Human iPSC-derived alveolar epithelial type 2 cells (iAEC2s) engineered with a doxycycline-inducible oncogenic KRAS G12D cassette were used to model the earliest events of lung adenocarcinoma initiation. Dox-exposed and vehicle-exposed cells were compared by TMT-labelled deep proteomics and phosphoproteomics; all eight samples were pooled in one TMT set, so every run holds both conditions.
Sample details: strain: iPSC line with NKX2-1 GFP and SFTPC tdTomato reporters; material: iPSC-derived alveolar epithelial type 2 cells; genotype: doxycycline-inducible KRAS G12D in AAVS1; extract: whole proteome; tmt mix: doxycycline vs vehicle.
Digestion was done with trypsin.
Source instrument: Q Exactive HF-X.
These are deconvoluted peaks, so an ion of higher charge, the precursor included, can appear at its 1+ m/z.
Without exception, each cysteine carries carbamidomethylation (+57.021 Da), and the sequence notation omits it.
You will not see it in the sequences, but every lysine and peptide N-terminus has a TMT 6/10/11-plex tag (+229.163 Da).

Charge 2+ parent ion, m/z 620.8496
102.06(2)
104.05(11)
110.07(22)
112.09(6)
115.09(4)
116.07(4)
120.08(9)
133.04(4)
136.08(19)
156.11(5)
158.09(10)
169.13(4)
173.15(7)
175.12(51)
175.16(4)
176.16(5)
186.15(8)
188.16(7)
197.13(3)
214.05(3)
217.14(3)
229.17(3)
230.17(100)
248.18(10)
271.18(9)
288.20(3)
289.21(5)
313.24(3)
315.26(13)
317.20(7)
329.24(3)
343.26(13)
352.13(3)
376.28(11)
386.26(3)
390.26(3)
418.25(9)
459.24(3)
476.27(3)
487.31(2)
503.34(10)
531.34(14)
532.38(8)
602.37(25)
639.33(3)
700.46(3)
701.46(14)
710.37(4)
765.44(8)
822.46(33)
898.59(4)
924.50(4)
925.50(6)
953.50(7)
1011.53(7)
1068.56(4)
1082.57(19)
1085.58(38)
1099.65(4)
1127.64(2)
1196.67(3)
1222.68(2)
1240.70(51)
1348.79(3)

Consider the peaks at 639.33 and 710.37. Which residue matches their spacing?
Between the peaks lies a gap of 71.04, matching alanine (A), for which the residue mass is 71.04.

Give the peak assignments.
ion	m/z
y1	175.12
y2	288.20
y4	476.27
y5	639.33
y6	710.37
y8	924.50
b1	317.20
b2	418.25
b3	531.34
b4	602.37
b5	765.44
b6	822.46
b7	953.50
y1-NH3	158.09
y2-NH3	271.18
y4-NH3	459.24
a1	289.21
a2	390.26
a3	503.34
a7	925.50
parent	1240.70
int YGM	352.13
immonium M	104.05
immonium R-NH3	112.09
immonium Y	136.08
cleaved tag	230.17

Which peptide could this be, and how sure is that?
STLAYGMLR - 99%

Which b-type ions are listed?
b1, b2, b3, b4, b5, b6 and b7.

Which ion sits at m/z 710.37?
The m/z 710.37 peak is y6, meaning the last 6 residues (AYGMLR), charge 1+.

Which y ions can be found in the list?
y1, y2, y4, y5, y6 and y8.

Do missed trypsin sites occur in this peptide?
No, none.